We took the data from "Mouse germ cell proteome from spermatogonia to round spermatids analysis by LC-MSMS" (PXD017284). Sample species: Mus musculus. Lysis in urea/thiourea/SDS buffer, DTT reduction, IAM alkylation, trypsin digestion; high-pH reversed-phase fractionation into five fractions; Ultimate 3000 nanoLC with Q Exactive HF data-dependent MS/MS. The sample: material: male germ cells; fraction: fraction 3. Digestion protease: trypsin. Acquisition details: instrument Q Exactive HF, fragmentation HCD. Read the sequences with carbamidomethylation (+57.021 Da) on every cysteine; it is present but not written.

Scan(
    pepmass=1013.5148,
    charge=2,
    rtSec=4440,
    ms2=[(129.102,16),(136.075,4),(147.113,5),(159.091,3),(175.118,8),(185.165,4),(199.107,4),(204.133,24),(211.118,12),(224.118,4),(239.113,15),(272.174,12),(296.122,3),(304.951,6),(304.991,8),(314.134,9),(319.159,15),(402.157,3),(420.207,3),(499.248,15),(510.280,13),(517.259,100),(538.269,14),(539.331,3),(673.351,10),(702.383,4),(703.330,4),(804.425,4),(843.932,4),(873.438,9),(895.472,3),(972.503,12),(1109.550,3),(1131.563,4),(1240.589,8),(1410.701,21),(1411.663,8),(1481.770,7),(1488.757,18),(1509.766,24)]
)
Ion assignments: 517.259 -> y5, 204.133 -> y2, 1509.766 -> b13, 1410.701 -> b12, 1488.757 -> y14, 129.102 -> y1-H2O, 499.248 -> y5-H2O, 319.159 -> y3, 239.113 -> int. TH, 538.269 -> b4, 510.280 -> a4, 272.174 -> a2, 211.118 -> int. TH-CO, 673.351 -> y7, 314.134 -> int. PTD, 1240.589 -> b10, 1481.770 -> a13, 147.113 -> y1, 199.107 -> int. PT, 1131.563 -> y11, 703.330 -> int. PLFSEE, 159.091 -> imm. W, 420.207 -> y4, 296.122 -> int. PTD-H2O, 895.472 -> b7
Best candidate: WITHPLFSEELGVPTDGK - 99%
Formula: C94H140N22O28
Theoretical neutral mass: 2025.0207 Da
Precursor mass error: -2.8 ppm
Explained intensity: 81%
Cleavages seen: 10 of 17
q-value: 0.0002
Protein match: tRNA pseudouridine synthase Pus10 (Pus10, Q9D3U0)